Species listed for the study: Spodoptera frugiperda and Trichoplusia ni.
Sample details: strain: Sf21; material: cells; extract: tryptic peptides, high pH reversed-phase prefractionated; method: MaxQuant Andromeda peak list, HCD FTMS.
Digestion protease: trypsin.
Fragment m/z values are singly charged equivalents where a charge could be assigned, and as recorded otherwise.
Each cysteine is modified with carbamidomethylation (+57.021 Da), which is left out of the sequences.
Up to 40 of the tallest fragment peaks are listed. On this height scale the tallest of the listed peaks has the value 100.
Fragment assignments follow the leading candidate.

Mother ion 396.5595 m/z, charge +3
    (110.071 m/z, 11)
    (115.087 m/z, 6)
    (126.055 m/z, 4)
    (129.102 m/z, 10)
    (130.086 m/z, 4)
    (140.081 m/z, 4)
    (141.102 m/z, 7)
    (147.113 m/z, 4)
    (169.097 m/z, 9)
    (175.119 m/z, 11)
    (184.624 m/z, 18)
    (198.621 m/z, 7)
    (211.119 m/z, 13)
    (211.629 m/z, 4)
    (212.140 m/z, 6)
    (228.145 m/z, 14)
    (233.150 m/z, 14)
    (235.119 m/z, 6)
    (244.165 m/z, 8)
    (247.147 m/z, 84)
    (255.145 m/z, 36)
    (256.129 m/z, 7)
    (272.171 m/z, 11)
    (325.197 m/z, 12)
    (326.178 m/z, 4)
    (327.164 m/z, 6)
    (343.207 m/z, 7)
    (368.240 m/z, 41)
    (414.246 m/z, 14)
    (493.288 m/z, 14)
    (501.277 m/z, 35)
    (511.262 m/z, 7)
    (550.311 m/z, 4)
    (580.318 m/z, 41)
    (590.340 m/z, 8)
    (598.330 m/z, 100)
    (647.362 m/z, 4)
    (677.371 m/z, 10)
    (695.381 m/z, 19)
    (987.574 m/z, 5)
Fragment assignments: 598.330 y6+ | 247.147 b5++ | 580.318 y6-H2O+ | 255.145 y2-NH3+ | 501.277 y5+ | 695.381 y7+ | 493.288 b5+ | 228.145 b2+ | 414.246 y4+ | 211.119 b2-NH3+ | 325.197 b3+ | 175.119 y1+ | 272.171 y2+ | 677.371 y7-H2O+ | 169.097 internal PA | 590.340 b6+ | 141.102 internal PA-CO | 343.207 y3+ | 198.621 b4++ | 256.129 internal PSA | 327.164 internal PSAA
Candidate: ARPAPPPSAAPR, near certain, 99%
Elemental formula: C52H86N18O14
Error: -0.4 ppm
Matched intensity: 74%
Bonds covered: 10 of 11
Precursor neutral mass: 1186.657 Da